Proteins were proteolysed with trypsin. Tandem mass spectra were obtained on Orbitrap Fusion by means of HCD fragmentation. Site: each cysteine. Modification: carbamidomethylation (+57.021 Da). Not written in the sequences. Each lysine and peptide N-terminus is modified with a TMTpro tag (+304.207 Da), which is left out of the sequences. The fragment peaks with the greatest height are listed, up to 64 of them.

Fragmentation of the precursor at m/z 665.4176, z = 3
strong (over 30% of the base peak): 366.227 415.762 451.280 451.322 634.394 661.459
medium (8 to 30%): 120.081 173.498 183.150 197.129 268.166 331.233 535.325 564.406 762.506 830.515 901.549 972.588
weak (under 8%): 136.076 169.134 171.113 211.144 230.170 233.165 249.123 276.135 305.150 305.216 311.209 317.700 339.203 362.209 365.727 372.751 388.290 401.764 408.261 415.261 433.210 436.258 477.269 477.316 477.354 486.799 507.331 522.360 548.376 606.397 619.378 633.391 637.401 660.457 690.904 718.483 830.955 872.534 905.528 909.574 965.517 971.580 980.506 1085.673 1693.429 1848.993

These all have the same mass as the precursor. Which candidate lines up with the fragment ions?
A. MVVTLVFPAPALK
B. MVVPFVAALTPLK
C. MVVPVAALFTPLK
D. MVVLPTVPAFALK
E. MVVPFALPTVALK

Option C.

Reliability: 0.99
Peak identities: imm(F) (120.08), int VP-28 (169.13), int VA (171.11), int PL-28 (183.15), int VP (197.13), int PL (211.14), int FT (249.12), int PVA (268.17), whole tag (305.22), y3^2+ (331.23), int PVAA (339.20), int LFT (362.21), y4-18^2+ (372.75), a1 (408.26), b1 (436.26), y1 (451.32), a2 (507.33), b2 (535.33), y2 (564.41), a3 (606.40), b3 (634.39), y3 (661.46), y4 (762.51), b5 (830.52), b6 (901.55), y5 (909.57), b7 (972.59), b8 (1085.67)